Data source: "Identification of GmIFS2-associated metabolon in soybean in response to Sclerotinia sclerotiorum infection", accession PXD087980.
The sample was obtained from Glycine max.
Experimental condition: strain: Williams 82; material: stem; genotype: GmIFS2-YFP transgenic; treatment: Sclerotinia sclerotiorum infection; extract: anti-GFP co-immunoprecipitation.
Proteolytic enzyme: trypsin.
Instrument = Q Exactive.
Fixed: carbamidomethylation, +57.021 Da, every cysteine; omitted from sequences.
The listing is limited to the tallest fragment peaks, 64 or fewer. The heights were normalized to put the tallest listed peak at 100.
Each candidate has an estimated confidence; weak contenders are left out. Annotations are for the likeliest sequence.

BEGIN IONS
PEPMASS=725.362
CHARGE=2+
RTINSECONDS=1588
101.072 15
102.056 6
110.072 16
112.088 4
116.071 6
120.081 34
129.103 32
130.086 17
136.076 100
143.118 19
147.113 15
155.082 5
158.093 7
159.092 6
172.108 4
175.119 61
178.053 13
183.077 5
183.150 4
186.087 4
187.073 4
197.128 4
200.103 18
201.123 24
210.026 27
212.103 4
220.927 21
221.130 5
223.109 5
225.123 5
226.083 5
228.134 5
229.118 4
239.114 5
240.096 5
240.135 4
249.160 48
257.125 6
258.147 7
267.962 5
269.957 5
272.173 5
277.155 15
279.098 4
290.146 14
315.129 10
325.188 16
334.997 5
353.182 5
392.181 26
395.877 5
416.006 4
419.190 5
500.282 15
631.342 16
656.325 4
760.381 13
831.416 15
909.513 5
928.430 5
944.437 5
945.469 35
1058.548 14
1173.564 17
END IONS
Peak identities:
y1	175.119
y2	290.146
y3	419.190
y5	631.342
y6	760.381
y7	831.416
y8	945.469
y9	1058.548
y10	1173.564
b2	277.155
b3	392.181
y1-NH3	158.093
y8-NH3	928.430
a2	249.160
internal NA	186.087
internal DI-CO	201.123
internal IN	228.134
internal DI	229.118
internal YD	279.098
internal NAE	315.129
imm. E	102.056
imm. R-NH3	112.088
imm. Y	136.076
Possible sequences:
1. LYDINAELVEDR (confidence 90%)
Modifications: none | Chemical formula: C63H100N16O23 | Calculated mass: 1448.7147 Da | Explained intensity: 53% | Cleavages seen: 9 of 11 | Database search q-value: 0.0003 | Order not fixed by the main ion series: L1-Y2, L8-V9